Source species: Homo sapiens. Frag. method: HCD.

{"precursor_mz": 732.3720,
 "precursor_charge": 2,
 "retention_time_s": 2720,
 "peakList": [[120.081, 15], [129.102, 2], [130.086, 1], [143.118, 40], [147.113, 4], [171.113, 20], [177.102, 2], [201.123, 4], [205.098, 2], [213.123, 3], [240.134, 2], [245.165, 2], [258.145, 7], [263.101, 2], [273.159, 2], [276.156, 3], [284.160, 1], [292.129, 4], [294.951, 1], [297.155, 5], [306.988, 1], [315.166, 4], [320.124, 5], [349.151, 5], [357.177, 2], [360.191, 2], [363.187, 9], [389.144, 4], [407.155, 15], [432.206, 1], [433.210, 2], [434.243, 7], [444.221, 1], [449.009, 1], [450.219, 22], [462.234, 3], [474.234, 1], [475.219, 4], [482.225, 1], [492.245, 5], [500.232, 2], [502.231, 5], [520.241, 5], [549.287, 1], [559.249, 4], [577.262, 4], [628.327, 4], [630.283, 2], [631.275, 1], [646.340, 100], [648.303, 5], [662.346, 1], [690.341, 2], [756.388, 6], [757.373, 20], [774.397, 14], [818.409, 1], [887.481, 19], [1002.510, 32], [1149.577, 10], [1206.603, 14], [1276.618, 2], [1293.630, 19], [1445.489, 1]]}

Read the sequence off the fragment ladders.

The 2+ precursor ion, m/z 732.3720, has neutral mass 1462.729 Da.

y ions: C-terminus first, starting mass water plus a proton (19.018):
y1 147.113: +128.095 = K
y2 276.156: +129.043 = E
y3 363.187: +87.031 = S
y4 450.219: +87.032 = S
y5 549.287: +99.068 = V
y6 646.340: +97.053 = P
y7 774.397: +128.057 = Q
y8 887.481: +113.084 = L/I
y9 1002.510: +115.029 = D
y10 1149.577: +147.067 = F
y11 1206.603: +57.026 = G
y12 1293.630: +87.027 = S
Taking the last y ion from MH+ leaves 170.11 = tentatively A + V, or G + L/I, order unknown

b ladder, starting at 1.007 for a proton, read from the N-terminus:
b2 171.113: +170.106 = tentatively A + V, or G + L/I, order unknown
b3 258.145: +87.032 = S
b4 315.166: +57.021 = G
b5 462.234: +147.068 = F
b6 577.262: +115.028 = D
b7 690.341: +113.079 = L/I
b8 818.409: +128.068 = Q

Result: [170.106 Da]SGFDLQPVSSEK, incomplete where a mass is shown. L stands for leucine or isoleucine, which have the same mass.

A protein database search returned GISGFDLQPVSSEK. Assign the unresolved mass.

170.106 Da is GI, whose residues add up to 170.106.
The peptide's calculated mass is 1462.730 Da.

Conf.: firm, 99%
Fragment matches:
m/z 120.081: imm. F
m/z 129.102: y_1-H2O
m/z 130.086: y_1-NH3
m/z 143.118: a_2
m/z 147.113: y_1
m/z 171.113: b_2
m/z 177.102: internal GF-CO
m/z 201.123: internal IS
m/z 205.098: internal GF
m/z 240.134: b_3-H2O
m/z 258.145: b_3
m/z 263.101: internal FD
m/z 276.156: y_2
m/z 284.160: internal PVS
m/z 292.129: internal SGF
m/z 297.155: b_4-H2O
m/z 315.166: b_4
m/z 320.124: internal GFD
m/z 357.177: internal DLQ
m/z 363.187: y_3
m/z 407.155: internal SGFD
m/z 432.206: y_4-H2O
m/z 433.210: internal GFDL
m/z 434.243: a_5
m/z 444.221: b_5-H2O
m/z 450.219: y_4
m/z 462.234: b_5
m/z 500.232: internal PVSSE
m/z 549.287: y_5
m/z 559.249: b_6-H2O
m/z 577.262: b_6
m/z 628.327: y_6-H2O
m/z 646.340: y_6
m/z 662.346: a_7
m/z 690.341: b_7
m/z 756.388: y_7-H2O
m/z 757.373: y_7-NH3
m/z 774.397: y_7
m/z 818.409: b_8
m/z 887.481: y_8
m/z 1002.510: y_9
m/z 1149.577: y_10
m/z 1206.603: y_11
m/z 1293.630: y_12